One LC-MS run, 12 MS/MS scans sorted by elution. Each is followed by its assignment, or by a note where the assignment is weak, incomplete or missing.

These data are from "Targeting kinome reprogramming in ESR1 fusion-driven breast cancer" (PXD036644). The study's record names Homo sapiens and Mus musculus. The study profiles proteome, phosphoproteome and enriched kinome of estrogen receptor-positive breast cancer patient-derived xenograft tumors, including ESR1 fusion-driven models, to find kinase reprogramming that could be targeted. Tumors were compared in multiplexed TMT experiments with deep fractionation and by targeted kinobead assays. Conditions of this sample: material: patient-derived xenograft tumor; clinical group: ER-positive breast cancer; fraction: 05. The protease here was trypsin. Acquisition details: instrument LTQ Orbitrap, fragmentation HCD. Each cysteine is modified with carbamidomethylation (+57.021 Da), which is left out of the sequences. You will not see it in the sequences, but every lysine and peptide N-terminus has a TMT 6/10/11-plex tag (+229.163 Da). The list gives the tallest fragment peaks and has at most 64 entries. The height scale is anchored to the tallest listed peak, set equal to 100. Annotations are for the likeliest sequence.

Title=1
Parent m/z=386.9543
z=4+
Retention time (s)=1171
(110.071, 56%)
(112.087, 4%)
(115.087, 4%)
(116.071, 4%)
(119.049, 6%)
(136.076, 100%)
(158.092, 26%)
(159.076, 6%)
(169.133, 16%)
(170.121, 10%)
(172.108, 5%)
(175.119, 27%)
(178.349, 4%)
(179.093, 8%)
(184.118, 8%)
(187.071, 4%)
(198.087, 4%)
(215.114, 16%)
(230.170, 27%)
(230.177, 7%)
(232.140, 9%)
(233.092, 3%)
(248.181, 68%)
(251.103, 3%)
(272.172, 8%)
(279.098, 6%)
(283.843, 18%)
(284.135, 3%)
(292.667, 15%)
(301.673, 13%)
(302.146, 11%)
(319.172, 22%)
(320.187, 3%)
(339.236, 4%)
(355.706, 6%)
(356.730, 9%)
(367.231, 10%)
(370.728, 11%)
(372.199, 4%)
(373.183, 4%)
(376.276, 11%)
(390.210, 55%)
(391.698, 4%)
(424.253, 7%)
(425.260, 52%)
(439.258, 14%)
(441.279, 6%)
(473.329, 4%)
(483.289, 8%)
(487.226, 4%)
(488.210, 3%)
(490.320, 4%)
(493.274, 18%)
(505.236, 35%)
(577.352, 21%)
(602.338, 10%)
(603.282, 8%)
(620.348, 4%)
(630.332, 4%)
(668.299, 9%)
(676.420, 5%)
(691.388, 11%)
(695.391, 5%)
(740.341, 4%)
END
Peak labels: nothing assigned
Suggested sequence: none found

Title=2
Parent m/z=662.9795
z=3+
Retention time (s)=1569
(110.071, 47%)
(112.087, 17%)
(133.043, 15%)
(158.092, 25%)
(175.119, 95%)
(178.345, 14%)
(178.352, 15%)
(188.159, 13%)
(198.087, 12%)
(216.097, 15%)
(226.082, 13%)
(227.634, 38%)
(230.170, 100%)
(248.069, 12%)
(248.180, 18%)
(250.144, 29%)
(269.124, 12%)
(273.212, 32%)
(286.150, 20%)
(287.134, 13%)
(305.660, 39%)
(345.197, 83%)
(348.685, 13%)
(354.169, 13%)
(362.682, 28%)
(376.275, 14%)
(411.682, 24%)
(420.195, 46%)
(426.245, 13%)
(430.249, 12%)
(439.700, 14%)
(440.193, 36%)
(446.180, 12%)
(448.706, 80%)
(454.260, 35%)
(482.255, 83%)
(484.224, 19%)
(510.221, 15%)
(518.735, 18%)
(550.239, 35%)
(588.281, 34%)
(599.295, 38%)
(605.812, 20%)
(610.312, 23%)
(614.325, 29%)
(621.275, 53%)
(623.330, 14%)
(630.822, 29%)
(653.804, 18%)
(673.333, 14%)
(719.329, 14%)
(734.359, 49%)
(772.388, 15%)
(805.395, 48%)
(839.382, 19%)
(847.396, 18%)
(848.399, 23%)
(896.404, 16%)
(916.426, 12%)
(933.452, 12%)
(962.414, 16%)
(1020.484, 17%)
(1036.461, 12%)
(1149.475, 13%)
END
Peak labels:
y1 +R: 175.119
y4 +SCQ: 550.239
y5 +A: 621.275
y6 +L: 734.359
y7 +A: 805.395
y8 +Q: 933.452
y9 +S: 1020.484
b1 +D: 345.197
b2 +H: 482.255
b3 +Q: 610.312
b3^2: 305.660
b4^2 +N: 362.682
b5 +D: 839.382
b5^2: 420.195
b6 +G: 896.404
b6^2: 448.706
b7^2 +A: 484.224
y1-NH3: 158.092
y2-NH3: 286.150
y3-NH3: 446.180
y8-NH3: 916.426
b4-NH3^2: 354.169
b5-NH3^2: 411.682
b6-H2O^2: 439.700
b6-NH3^2: 440.193
b8-H2O: 1036.461
b8-H2O^2: 518.735
a2: 454.260
internal-SQ-H2O: 198.087
internal-SQ: 216.097
internal-SC: 248.069
internal-ASQ-H2O: 269.124
internal-ASQ: 287.134
immonium H: 110.071
immonium R-NH3: 112.087
immonium C(cam): 133.043
tag ion: 230.170
Suggested sequence: DHQNDGASQALASCQR
Reliability: confident

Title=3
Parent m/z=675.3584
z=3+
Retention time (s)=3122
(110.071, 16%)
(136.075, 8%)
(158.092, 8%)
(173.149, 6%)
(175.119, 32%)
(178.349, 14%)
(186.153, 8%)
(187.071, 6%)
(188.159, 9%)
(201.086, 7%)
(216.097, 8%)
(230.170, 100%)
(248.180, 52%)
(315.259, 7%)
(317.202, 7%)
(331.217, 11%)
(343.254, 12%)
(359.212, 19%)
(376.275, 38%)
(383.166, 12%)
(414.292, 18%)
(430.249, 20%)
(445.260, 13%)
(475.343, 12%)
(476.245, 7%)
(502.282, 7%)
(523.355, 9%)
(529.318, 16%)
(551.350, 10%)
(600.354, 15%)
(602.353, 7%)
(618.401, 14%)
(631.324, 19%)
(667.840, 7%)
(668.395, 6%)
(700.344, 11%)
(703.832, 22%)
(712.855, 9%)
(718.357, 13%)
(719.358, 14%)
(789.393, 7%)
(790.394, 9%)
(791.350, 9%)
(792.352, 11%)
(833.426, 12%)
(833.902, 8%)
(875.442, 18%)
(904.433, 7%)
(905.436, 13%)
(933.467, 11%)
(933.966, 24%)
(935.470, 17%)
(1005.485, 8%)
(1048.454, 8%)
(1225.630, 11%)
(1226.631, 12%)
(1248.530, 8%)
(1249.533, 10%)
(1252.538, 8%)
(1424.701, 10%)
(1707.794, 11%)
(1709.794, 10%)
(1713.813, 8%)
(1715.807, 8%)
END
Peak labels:
y1 +K: 376.275
y3 +LE: 618.401
y10: 1424.701
y10^2: 712.855
y13^2 +AVA: 833.426
b1 +E: 359.212
b2 +A: 430.249
b3 +V: 529.318
b4 +A: 600.354
y12-NH3^2: 789.393
a1: 331.217
tag ion: 230.170
Suggested sequence: EAVAPVQEESDLEK plus a sodium ion in place of a proton (+21.982 Da), site not determined
Reliability: tentative

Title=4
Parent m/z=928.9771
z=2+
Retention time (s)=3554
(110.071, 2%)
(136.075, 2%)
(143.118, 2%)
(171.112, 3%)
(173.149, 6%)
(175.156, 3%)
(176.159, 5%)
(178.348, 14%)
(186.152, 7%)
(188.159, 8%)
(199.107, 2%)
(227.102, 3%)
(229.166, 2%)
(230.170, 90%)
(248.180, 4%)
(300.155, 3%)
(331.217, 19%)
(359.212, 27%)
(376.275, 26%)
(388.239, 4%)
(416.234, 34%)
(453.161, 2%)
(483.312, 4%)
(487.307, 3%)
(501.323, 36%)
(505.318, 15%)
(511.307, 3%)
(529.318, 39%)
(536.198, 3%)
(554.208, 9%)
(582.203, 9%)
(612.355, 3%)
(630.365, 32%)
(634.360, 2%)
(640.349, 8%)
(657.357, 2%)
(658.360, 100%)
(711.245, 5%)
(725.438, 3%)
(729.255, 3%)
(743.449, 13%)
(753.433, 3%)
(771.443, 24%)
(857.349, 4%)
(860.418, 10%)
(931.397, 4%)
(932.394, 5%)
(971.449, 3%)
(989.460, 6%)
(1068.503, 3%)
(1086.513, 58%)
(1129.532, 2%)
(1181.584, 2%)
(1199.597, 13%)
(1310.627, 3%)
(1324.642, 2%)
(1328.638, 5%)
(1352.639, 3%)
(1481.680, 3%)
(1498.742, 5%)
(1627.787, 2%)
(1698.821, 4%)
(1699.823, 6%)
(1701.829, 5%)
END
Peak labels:
y1 +K: 376.275
y2 +E: 505.318
y3 +E: 634.360
y5 +D(-h2o)E: 860.418
y6 +E: 989.460
y7 +P: 1086.513
y8 +L: 1199.597
y9 +E: 1328.638
y11 +GL: 1498.742
b1 +E: 359.212
b2 +G: 416.234
b3 +L: 529.318
b4 +E: 658.360
b5 +L: 771.443
b10: 1352.639
b11 +E: 1481.680
y2-H2O: 487.307
y6-H2O: 971.449
y7-H2O: 1068.503
y8-H2O: 1181.584
y9-H2O: 1310.627
b3-H2O: 511.307
b4-H2O: 640.349
b5-H2O: 753.433
a1: 331.217
a2: 388.239
a3: 501.323
a4: 630.365
a5: 743.449
a10: 1324.642
internal-GL-CO: 143.118
internal-GL: 171.112
internal-PE-CO: 199.107
internal-PE: 227.102
internal-GLE: 300.155
internal-PED(-h2o)E: 453.161
internal-PED(-h2o)EE: 582.203
internal-PED(-h2o)EEE: 711.245
tag ion: 230.170
Suggested sequence: EGLELPED(-h2o)EEEK
Reliability: leaning
Could also be: EGLELPEDE(-h2o)EEK (doubtful)
These differ only in where the modification sits.

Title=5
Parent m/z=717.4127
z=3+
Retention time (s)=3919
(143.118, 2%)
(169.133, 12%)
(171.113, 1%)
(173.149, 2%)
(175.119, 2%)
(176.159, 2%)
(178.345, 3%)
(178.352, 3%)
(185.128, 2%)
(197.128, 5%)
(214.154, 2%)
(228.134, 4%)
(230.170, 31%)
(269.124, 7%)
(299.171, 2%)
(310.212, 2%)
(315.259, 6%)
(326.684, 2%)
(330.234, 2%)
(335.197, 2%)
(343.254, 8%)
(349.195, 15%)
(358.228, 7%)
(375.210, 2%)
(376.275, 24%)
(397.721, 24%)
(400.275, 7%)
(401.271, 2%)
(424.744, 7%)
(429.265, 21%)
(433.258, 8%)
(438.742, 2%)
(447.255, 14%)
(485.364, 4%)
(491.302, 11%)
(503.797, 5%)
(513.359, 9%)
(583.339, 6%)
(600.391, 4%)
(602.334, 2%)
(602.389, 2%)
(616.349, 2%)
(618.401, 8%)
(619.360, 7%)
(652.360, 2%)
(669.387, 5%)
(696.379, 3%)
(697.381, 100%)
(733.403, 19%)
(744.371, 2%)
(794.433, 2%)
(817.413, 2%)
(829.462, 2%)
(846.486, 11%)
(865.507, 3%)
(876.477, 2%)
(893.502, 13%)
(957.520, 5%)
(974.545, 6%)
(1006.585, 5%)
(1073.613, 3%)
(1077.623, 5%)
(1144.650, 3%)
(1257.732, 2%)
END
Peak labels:
y1 +K: 376.275
y2 +D: 491.302
y3 +Q: 619.360
y4 +N: 733.403
y5 +I: 846.486
y6 +Q: 974.545
y7 +V: 1073.613
y8 +A: 1144.650
y9 +L: 1257.732
b1 +Q: 358.228
b2 +A: 429.265
b4 +PG: 583.339
b5 +N: 697.381
b6 +P: 794.433
b7 +V: 893.502
b8 +L: 1006.585
b9 +A: 1077.623
y3-NH3: 602.334
y5-NH3: 829.462
y6-NH3: 957.520
b7-NH3: 876.477
a1: 330.234
a2: 401.271
a5: 669.387
a7: 865.507
internal-AV-CO: 143.118
internal-PV-CO: 169.133
internal-AV: 171.113
internal-LA: 185.128
internal-PV: 197.128
internal-VQ: 228.134
internal-PGN: 269.124
internal-AVQ: 299.171
internal-PVL: 310.212
tag ion: 230.170
Suggested sequence: QAPGNPVLAVQINQDK
Reliability: confident

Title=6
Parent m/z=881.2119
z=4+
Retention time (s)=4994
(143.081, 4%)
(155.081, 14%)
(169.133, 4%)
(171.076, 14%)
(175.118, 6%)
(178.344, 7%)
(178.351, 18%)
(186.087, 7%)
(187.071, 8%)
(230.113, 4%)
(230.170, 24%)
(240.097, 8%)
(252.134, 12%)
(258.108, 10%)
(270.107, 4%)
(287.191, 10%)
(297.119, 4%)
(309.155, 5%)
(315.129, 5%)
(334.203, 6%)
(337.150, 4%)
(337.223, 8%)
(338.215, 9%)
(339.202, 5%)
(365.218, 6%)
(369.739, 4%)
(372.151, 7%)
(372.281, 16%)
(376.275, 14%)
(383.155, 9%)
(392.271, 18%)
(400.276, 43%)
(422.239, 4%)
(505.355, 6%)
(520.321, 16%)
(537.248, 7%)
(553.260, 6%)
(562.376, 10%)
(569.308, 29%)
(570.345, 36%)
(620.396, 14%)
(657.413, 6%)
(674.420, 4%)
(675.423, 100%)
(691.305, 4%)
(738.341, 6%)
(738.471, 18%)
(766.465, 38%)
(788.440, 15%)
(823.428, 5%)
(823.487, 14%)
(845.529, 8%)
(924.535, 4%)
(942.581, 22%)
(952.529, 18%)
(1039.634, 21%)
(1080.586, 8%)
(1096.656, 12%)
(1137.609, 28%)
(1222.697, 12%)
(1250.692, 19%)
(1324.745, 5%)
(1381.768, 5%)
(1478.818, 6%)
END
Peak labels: nothing assigned
Suggested sequence: unassigned

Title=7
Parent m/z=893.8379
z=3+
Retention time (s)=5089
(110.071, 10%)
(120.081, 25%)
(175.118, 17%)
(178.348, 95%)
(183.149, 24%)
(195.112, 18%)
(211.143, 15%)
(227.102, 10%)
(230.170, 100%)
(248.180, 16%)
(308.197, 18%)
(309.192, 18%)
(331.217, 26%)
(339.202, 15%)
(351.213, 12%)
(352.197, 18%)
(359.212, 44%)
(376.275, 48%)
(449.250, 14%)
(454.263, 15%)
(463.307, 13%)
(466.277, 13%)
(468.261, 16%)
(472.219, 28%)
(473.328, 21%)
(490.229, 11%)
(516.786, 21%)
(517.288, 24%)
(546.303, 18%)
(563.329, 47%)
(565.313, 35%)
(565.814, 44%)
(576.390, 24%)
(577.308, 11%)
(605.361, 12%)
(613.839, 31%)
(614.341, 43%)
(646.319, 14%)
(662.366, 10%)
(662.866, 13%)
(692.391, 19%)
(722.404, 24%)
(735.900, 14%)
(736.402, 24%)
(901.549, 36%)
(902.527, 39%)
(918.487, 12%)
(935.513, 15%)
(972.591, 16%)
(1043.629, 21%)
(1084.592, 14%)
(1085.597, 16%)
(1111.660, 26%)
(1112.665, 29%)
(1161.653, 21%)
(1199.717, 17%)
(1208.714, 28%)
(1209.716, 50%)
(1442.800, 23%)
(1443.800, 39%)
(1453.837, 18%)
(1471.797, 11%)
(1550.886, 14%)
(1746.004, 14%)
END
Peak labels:
y1 +R: 175.118
y4 +PPP: 466.277
y5 +P: 563.329
y10: 1111.660
y11 +P: 1208.714
b1 +E: 359.212
b6: 935.513
b6^2: 468.261
b7^2 +P: 516.786
b8^2 +P: 565.313
b9^2 +P: 613.839
b10^2 +P: 662.366
b11^2 +F: 735.900
y3-H2O: 351.213
y3-NH3: 352.197
y4-NH3: 449.250
y5-NH3: 546.303
b4-NH3: 692.391
b6-NH3: 918.487
a1: 331.217
internal-PPL: 308.197
internal-PLQ: 339.202
internal-PPRPE: 577.308
immonium F: 120.081
tag ion: 230.170
b7^2 M+1: 517.288
b8^2 M+1: 565.814
b9^2 M+1: 614.341
b10^2 M+1: 662.866
b11^2 M+1: 736.402
y10 M+1: 1112.665
y11 M+1: 1209.716
Suggested sequence: EPPRPEPPPPFPPLPLQPPPPR picked at isotope +1
Reliability: fairly confident

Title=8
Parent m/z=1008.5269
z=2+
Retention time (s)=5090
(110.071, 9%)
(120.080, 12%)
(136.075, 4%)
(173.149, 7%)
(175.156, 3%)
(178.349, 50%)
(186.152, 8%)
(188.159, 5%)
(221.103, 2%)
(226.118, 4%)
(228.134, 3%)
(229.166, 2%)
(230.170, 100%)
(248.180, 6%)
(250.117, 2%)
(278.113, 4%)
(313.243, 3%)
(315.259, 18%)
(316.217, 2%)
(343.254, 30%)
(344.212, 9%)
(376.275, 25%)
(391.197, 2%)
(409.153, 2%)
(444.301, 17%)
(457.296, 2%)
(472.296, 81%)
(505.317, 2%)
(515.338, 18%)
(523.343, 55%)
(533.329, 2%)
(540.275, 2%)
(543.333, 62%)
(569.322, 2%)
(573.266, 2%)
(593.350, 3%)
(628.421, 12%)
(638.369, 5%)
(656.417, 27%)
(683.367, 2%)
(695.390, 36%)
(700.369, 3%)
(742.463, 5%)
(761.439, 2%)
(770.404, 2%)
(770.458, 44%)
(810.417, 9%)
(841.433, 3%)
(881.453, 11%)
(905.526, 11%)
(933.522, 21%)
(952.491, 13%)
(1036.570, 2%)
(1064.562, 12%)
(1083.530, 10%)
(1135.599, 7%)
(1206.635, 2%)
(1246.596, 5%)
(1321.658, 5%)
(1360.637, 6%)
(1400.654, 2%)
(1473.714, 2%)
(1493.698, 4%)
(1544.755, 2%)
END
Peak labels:
y1 +K: 376.275
y2 +F: 523.343
y3 +D: 638.369
y4 +G: 695.390
y5 +D: 810.417
y6 +A: 881.453
y7 +A: 952.491
y8 +M: 1083.530
y9 +Y: 1246.596
y10 +N: 1360.637
y11 +I: 1473.714
y12 +A: 1544.755
b1 +L: 343.254
b2 +E: 472.296
b3 +A: 543.333
b4 +I: 656.417
b5 +N: 770.458
b6 +Y: 933.522
b7 +M: 1064.562
b8 +A: 1135.599
b9 +A: 1206.635
b10 +D: 1321.658
b12 +GD: 1493.698
a1: 315.259
a2: 444.301
a3: 515.338
a4: 628.421
a5: 742.463
a6: 905.526
a7: 1036.570
internal-IN: 228.134
internal-NY-CO: 250.117
internal-NY: 278.113
internal-INY: 391.197
internal-NYM: 409.153
immonium F: 120.080
immonium Y: 136.075
tag ion: 230.170
Suggested sequence: LEAINYMAADGDFK
Reliability: confident

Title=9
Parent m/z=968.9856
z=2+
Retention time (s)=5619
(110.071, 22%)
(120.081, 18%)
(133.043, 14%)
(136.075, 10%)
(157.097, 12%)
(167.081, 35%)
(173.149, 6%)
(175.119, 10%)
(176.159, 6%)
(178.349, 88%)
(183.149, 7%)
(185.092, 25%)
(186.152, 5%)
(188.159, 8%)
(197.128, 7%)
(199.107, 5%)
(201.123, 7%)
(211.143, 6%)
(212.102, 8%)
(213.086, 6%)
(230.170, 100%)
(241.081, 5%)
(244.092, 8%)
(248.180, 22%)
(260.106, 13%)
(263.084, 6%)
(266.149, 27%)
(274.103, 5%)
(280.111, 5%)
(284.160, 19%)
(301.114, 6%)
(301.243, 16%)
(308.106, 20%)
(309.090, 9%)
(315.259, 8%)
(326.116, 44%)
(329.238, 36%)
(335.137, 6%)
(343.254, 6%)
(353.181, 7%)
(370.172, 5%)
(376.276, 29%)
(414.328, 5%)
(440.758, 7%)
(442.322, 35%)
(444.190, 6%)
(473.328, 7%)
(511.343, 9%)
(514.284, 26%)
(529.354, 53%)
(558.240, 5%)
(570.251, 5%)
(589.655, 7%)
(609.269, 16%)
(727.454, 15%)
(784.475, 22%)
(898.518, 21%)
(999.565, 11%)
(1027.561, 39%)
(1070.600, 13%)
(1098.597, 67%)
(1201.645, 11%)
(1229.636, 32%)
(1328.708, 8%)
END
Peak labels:
y2 +CF: 326.116
y5 +PSV: 609.269
b1 +V: 329.238
b2 +I: 442.322
b3 +S: 529.354
b5 +PT: 727.454
b6 +G: 784.475
b7 +N: 898.518
b8 +E: 1027.561
b9 +A: 1098.597
b10 +M: 1229.636
b11 +V: 1328.708
y2-H2O: 308.106
b3-H2O: 511.343
a1: 301.243
a2: 414.328
a8: 999.565
a9: 1070.600
a10: 1201.645
internal-VPS-H2O: 266.149
internal-VPS: 284.160
internal-GNE: 301.114
internal-PTGN: 370.172
internal-PSVC: 444.190
internal-PTGNEA: 570.251
immonium F: 120.081
immonium C(cam): 133.043
tag ion: 230.170
Suggested sequence: VISPTGNEAMVPSVCF
Reliability: confident

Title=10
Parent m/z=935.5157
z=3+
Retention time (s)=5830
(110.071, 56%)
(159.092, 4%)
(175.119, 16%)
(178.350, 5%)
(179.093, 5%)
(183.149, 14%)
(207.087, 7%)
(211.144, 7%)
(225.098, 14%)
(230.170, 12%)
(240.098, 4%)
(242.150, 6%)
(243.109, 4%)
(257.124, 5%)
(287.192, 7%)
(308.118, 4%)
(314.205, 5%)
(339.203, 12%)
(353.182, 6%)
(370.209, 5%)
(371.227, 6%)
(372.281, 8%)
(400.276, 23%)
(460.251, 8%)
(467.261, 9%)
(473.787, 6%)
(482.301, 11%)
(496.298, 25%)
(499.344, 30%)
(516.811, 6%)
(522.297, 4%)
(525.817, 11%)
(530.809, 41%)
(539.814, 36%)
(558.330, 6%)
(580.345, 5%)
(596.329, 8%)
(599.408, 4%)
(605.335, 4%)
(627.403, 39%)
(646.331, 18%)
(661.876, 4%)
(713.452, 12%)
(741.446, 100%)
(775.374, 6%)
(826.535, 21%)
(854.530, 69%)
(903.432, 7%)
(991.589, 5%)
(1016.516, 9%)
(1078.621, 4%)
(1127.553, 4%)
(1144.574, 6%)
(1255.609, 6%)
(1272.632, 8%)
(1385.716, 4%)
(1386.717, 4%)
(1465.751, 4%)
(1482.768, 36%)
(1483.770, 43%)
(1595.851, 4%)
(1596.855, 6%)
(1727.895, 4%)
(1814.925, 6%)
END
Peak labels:
y1 +R: 175.119
y4 +GVE: 460.251
y5 +W: 646.331
y6 +E: 775.374
y7 +Q: 903.432
y8 +L: 1016.516
y9 +Q: 1144.574
y10 +Q: 1272.632
y11 +I: 1385.716
y12 +P: 1482.768
y13 +L: 1595.851
b1 +G: 287.192
b2 +I: 400.276
b3 +V: 499.344
b4 +Q: 627.403
b5 +N: 741.446
b6 +L: 854.530
b7 +H: 991.589
b7^2: 496.298
b8 +S: 1078.621
b8^2: 539.814
b9^2 +M: 605.335
b10^2 +L: 661.876
y9-NH3: 1127.553
y10-NH3: 1255.609
y12-NH3: 1465.751
b8-H2O^2: 530.809
b9-H2O^2: 596.329
a2: 372.281
a4: 599.408
a5: 713.452
a6: 826.535
internal-LP-CO: 183.149
internal-HS-H2O: 207.087
internal-LP: 211.144
internal-HS: 225.098
internal-IQ: 242.150
internal-QN: 243.109
internal-QQ: 257.124
internal-PIQ: 339.203
internal-IQQ: 370.209
internal-PIQQ: 467.261
internal-PIQQL: 580.345
immonium H: 110.071
immonium W: 159.092
tag ion: 230.170
y11 M+1: 1386.717
y12 M+1: 1483.770
y13 M+1: 1596.855
Suggested sequence: GIVQNLHSMLPIQQLQEWGVER
Reliability: fairly confident

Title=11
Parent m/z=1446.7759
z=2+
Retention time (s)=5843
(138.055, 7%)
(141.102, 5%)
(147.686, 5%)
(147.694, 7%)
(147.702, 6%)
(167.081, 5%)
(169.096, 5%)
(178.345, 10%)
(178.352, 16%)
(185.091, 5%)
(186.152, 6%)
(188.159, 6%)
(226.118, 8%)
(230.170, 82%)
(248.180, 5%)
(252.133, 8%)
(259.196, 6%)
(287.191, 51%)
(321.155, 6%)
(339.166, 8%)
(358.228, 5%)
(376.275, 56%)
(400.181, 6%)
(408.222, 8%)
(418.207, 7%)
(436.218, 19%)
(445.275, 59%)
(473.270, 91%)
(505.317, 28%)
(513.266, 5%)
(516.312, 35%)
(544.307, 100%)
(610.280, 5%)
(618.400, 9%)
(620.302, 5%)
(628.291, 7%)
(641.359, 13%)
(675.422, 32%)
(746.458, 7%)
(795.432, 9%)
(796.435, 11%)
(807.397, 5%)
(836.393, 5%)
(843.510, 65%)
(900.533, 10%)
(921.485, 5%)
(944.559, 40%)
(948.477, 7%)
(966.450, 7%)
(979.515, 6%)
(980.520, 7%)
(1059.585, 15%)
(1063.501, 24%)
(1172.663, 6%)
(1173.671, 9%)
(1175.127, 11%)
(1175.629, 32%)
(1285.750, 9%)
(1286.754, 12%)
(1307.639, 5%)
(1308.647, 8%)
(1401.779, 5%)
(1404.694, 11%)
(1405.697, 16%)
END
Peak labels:
y1 +K: 376.275
y2 +E: 505.317
y3 +L: 618.400
y4 +G: 675.422
y5 +A: 746.458
y6 +P: 843.510
y7 +T: 944.559
y8 +D: 1059.585
y9 +L: 1172.663
y10 +L: 1285.750
b1 +G: 287.191
b2 +W: 473.270
b3 +A: 544.307
b4 +P: 641.359
b6 +PG: 795.432
b8 +PS: 979.515
a1: 259.196
a2: 445.275
a3: 516.312
internal-AP-CO: 141.102
internal-PS-H2O: 167.081
internal-AP: 169.096
internal-PS: 185.091
internal-PAG: 226.118
internal-PPG: 252.133
internal-PGPS: 339.166
internal-PSSGA: 400.181
internal-PPGPS: 436.218
internal-PSSGAL: 513.266
tag ion: 230.170
b6 M+1: 796.435
b8 M+1: 980.520
y9 M+1: 1173.671
y10 M+1: 1286.754
Suggested sequence: GWAPPGPSPSSGALDLLDTPAGLEK picked at isotope +1
Reliability: confident

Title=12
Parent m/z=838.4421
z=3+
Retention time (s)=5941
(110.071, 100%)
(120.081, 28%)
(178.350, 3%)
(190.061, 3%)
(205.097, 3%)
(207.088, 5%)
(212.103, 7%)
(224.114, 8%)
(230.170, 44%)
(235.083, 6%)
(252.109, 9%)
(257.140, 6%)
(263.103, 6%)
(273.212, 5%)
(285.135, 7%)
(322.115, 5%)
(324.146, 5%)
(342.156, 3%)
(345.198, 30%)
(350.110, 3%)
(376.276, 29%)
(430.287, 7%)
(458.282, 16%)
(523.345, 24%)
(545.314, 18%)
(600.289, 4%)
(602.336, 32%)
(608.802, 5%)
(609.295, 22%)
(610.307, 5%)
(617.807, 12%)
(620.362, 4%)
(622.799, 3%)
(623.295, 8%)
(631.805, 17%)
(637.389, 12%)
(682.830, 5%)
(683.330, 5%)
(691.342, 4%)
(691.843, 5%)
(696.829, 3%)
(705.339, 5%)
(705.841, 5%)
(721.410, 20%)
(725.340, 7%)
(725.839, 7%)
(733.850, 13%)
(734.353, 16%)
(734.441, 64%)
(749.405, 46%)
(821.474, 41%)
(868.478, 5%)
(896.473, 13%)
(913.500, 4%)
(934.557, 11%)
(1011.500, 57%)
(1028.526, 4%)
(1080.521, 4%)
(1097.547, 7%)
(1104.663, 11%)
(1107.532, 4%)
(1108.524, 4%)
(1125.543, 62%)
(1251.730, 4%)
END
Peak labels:
y1 +K: 376.276
y2 +F: 523.345
y3 +N: 637.389
y4 +P: 734.441
y5 +S: 821.474
y6 +I: 934.557
y8 +GL: 1104.663
y9 +F: 1251.730
y16^2: 1028.526
b1 +D: 345.198
b2 +L: 458.282
b3 +S: 545.314
b4 +G: 602.336
b5 +F: 749.405
b6 +F: 896.473
b7 +D: 1011.500
b8 +N: 1125.543
b9^2 +H: 631.805
b10^2 +F: 705.339
b11^2 +G: 733.850
y3-NH3: 620.362
b8-H2O: 1107.532
b8-NH3: 1108.524
b9-H2O^2: 622.799
b9-NH3^2: 623.295
b10-NH3^2: 696.829
b11-NH3^2: 725.340
a2: 430.287
a5: 721.410
a6: 868.478
a8: 1097.547
internal-GF: 205.097
internal-PN: 212.103
internal-NH-CO: 224.114
internal-NH: 252.109
internal-HF-CO: 257.140
internal-FD: 263.103
internal-HF: 285.135
internal-HFG: 342.156
immonium H: 110.071
immonium F: 120.081
tag ion: 230.170
b10^2 M+1: 705.841
b11-NH3^2 M+1: 725.839
b11^2 M+1: 734.353
Suggested sequence: DLSGFFDNHFGLISPNFK
Reliability: confident